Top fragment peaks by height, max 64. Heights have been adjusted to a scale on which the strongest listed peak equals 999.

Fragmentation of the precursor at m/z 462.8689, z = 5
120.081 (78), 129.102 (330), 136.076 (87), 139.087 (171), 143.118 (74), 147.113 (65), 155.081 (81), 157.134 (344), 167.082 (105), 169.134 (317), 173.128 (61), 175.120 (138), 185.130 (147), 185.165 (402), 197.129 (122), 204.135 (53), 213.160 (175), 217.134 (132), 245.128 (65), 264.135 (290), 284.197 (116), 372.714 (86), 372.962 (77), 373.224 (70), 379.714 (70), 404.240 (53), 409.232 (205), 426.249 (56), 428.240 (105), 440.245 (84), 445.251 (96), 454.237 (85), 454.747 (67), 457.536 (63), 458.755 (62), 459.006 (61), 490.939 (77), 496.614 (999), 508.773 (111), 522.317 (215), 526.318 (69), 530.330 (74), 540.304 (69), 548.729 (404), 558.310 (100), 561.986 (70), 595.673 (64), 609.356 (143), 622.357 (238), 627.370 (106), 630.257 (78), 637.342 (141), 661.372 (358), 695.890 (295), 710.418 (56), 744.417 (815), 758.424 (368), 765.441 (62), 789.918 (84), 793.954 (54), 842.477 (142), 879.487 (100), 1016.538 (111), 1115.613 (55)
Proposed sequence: VIALETPVPFKVHNKDLPHR
Assignment confidence: 0.99
Other possibilities: -
Modified residues: none
Explained intensity: 63%
Cleavages seen: 16 of 19
From protein: Large ribosomal subunit protein uL22 (rpl22, P62649)
Taxon: Methanococcus maripaludis
Observed mass: 2309.308 Da
Ion assignments:
120.081 78 immonium F
129.102 330 ?
136.076 87 ?
139.087 171 ?
143.118 74 ?
147.113 65 ?
155.081 81 ?
157.134 344 internal IA-CO
167.082 105 ?
169.134 317 internal PV-CO
173.128 61 ?
175.120 138 y_1
185.130 147 internal IA
185.165 402 a_2
197.129 122 internal PV
204.135 53 ?
213.160 175 b_2
217.134 132 internal PF-CO
245.128 65 internal PF
264.135 290 ?
284.197 116 b_3
372.714 86 ?
372.962 77 ?
373.224 70 internal PFK
379.714 70 ?
404.240 53 ?
409.232 205 y_3
426.249 56 ?
428.240 105 ?
440.245 84 y_7²⁺
445.251 96 ?
454.237 85 ?
454.747 67 ?
457.536 63 ?
458.755 62 ?
459.006 61 ?
490.939 77 ?
496.614 999 y_12³⁺
508.773 111 y_8²⁺
522.317 215 y_4
526.318 69 b_5
530.330 74 ?
540.304 69 ?
548.729 404 ?
558.310 100 y_9²⁺
561.986 70 y_14³⁺
595.673 64 y_15³⁺
609.356 143 b_6-H2O
622.357 238 y_10²⁺
627.370 106 b_6
630.257 78 ?
637.342 141 y_5
661.372 358 ?
695.890 295 y_11²⁺
710.418 56 ?
744.417 815 y_12²⁺
758.424 368 ?
765.441 62 y_6
789.918 84 ?
793.954 54 y_13²⁺
842.477 142 y_14²⁺
879.487 100 y_7
1016.538 111 y_8
1115.613 55 y_9

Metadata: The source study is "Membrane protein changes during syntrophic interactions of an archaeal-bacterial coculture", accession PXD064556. Species listed for the study: Nitratidesulfovibrio vulgaris str. Hildenborough and Methanococcus maripaludis S2. Sample conditions: treatment: monoculture; material: whole cells; medium: CCMA medium, anaerobic, 37 °C; time: stationary phase. Cleavage enzyme: trypsin. Instrument used: Orbitrap Exploris 480. Fragmentation used: HCD.